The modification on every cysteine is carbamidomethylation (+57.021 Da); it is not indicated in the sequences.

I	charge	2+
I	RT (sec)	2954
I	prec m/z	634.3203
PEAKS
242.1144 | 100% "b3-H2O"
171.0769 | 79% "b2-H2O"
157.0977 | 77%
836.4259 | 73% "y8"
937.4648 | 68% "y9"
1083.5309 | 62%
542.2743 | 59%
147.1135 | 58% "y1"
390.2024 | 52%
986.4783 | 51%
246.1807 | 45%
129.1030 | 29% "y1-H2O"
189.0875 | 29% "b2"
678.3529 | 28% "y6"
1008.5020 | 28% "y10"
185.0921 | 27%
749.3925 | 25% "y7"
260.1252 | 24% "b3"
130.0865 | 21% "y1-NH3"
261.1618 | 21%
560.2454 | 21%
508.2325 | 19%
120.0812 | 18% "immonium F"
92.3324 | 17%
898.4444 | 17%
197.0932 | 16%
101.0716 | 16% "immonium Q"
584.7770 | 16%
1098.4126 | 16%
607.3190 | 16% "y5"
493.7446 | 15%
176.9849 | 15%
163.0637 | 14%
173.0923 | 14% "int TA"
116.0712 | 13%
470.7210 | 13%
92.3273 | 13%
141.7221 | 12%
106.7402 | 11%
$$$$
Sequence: STAATSAAQNAFK (very high)
PTMs: none | Precursor mass error: +4.4 ppm | Bonds covered: 8 of 12 | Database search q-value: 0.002 | From protein: Secretory carrier-associated membrane protein 1 (Scamp1, Q8K021) | Position in protein: 322-334 | Protein's organism: Mus musculus | Observed mass: 1266.626 Da | Residues whose order the peaks leave open: S1-T2, Q9-F12

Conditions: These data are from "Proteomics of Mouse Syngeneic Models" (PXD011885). Species of origin: Mus musculus. Sample conditions: strain: EL4; tumor type: T cell lymphoma; extract: membrane-enriched fraction. The protein sample was treated with trypsin for digestion. MS2 spectra: HCD, acquired on Q Exactive.